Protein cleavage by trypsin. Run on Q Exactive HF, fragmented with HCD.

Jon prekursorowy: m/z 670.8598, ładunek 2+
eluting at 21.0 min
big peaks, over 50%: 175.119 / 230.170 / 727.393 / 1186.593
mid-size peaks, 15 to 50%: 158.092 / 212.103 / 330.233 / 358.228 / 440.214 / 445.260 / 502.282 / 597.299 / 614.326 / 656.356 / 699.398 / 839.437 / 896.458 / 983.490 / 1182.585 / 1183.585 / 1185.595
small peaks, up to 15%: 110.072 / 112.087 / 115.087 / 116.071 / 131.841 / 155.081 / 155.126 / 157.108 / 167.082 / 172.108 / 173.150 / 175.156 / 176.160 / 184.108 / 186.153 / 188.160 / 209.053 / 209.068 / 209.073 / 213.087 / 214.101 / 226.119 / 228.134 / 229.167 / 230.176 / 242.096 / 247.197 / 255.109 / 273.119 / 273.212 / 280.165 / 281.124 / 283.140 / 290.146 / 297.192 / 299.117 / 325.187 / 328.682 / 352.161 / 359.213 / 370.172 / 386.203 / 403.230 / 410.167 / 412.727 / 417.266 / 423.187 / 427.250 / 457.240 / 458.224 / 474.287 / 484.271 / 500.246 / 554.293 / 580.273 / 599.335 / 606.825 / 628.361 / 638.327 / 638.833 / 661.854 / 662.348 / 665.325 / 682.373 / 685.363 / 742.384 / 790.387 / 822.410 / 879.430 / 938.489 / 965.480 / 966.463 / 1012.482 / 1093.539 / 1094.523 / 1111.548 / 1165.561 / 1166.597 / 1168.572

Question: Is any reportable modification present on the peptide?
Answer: Yes, this peptide has a TMT 6/10/11-plex tag on the N-terminus.

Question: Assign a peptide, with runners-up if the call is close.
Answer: (tmt)-QSGPGAPNLDR
Est. probability: 99%

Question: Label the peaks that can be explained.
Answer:
112.09 → immonium R-17
155.08 → internal GP
157.11 → y1-18
158.09 → y1-17
175.12 → y1
184.11 → internal PN-28
212.10 → internal PN
226.12 → internal PGA
228.13 → internal NL
230.17 → cleaved tag
273.12 → y2-17
283.14 → internal APN
290.15 → y2
325.19 → internal PNL
330.23 → a1
358.23 → b1
386.20 → y3-17
403.23 → y3
417.27 → a2
427.25 → b2-18
440.21 → internal PNLD
445.26 → b2
474.29 → a3
484.27 → b3-18
500.25 → y4-17
502.28 → b3
597.30 → y5-17
599.34 → b4
614.33 → y5
628.36 → a5
656.36 → b5
661.85 → p-18^2
662.35 → p-17^2
685.36 → y6
699.40 → a6
727.39 → b6
742.38 → y7
822.41 → y8-17
839.44 → y8
879.43 → y9-17
896.46 → y9
938.49 → b8
965.48 → y10-18
966.46 → y10-17
983.49 → y10
1166.60 → b10

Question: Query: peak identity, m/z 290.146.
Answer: m/z 290.146: y2, the last 2 residues (DR), charge 1+.

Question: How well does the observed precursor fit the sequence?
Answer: +0.2 ppm, based on a calculated m/z of 670.8596.

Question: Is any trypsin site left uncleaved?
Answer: Zero missed sites.

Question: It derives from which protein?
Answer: Protein transport protein Sec16A (SEC16A, O15027), residues 1029 to 1039.